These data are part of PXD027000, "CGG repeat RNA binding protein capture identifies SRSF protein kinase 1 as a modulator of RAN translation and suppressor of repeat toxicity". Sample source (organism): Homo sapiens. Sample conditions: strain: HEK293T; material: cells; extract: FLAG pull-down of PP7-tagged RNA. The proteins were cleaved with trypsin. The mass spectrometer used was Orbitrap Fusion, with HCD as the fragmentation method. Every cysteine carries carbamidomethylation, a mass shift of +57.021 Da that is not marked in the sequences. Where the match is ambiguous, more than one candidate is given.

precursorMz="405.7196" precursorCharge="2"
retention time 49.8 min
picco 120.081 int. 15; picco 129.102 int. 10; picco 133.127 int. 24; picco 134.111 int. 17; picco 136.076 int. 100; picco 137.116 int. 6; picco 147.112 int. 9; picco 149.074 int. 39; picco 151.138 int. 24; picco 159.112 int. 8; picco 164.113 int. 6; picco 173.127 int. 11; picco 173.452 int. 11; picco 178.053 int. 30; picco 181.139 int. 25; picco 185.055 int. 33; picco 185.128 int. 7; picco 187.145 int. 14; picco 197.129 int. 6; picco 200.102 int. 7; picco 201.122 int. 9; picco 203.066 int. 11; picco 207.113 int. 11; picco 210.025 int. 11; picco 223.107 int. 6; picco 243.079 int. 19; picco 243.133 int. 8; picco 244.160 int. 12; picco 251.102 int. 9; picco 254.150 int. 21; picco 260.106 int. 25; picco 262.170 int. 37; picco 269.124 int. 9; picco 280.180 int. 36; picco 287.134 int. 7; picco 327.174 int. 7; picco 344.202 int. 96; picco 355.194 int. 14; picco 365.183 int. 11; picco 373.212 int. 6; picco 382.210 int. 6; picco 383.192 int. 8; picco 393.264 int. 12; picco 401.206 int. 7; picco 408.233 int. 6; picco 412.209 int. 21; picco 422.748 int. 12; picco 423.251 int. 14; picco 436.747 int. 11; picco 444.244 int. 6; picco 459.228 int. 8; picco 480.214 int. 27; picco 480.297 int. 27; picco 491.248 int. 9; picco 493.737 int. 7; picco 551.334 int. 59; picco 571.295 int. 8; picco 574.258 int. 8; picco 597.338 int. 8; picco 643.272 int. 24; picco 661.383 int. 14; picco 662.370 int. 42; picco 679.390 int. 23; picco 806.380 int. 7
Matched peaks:
* 151.138 = y1 +K[+4.0251]
* 280.180 = y2 +E
* 393.264 = y3 +I
* 480.297 = y4 +S
* 551.334 = y5 +A
* 679.390 = y6 +Q
* 260.106 = b2 +MQ
* 133.127 = y1-H2O
* 134.111 = y1-NH3
* 262.170 = y2-H2O
* 661.383 = y6-H2O
* 662.370 = y6-NH3
* 243.079 = b2-NH3
* 643.272 = b6-NH3
* 269.124 = QAS-H2O internal
* 287.134 = QAS internal
* 401.206 = ASIE internal
Leading candidate: MQASIEK[+4.0251]
Certainty: near certain, 99%
Formula: C33H55[2H]4N9O12S
Precursor error: -1.0 ppm
Share of listed intensity explained: 36%
Cleavages seen: 6 of 6
From protein: Nucleophosmin (NPM1, P06748)
Precursor neutral mass: 809.425 Da
Order not fixed by the main ion series: none